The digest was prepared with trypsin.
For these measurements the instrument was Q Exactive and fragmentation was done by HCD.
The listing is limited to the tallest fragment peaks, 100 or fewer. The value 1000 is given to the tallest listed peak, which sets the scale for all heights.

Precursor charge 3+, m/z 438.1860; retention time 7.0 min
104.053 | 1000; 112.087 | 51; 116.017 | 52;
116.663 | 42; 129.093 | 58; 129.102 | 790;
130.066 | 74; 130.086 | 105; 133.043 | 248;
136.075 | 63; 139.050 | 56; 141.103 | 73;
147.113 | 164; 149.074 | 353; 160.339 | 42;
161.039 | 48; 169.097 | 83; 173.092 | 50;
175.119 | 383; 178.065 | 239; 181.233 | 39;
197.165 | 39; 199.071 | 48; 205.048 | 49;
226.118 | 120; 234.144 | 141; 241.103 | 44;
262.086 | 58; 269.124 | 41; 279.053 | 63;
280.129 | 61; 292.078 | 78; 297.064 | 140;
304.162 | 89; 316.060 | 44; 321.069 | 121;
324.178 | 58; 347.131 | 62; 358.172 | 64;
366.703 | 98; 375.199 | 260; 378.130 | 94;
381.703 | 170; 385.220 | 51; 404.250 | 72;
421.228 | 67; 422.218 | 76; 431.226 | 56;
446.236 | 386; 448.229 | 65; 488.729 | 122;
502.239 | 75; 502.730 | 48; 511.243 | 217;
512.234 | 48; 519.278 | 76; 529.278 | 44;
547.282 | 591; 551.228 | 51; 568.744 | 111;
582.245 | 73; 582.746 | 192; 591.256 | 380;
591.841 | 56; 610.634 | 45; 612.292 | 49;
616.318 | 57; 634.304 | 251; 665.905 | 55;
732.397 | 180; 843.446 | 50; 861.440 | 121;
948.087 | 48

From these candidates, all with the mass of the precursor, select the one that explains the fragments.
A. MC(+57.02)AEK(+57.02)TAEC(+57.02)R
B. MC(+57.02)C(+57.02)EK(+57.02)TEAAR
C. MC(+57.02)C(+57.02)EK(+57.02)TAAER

MC(+57.02)C(+57.02)EK(+57.02)TAAER, option C. Matched b and y ions per candidate: 4 for A, 10 for B and 12 for C.

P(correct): 90%
Fragment ions: 104.053 immonium M, 112.087 immonium R-NH3, 133.043 immonium C(cam), 173.092 internal-TA, 175.119 y1, 292.078 b2, 304.162 y2, 321.069 internal-C(+57.02)C(+57.02), 358.172 y3-NH3, 366.703 y6++, 375.199 y3, 422.218 y7-H2O++, 431.226 y7++, 446.236 y4, 502.239 y8-H2O++, 502.730 y8-NH3++, 511.243 y8++, 529.278 y5-H2O, 547.282 y5, 582.245 y9-H2O++, 582.746 y9-NH3++, 591.256 y9++, 732.397 y6, 861.440 y7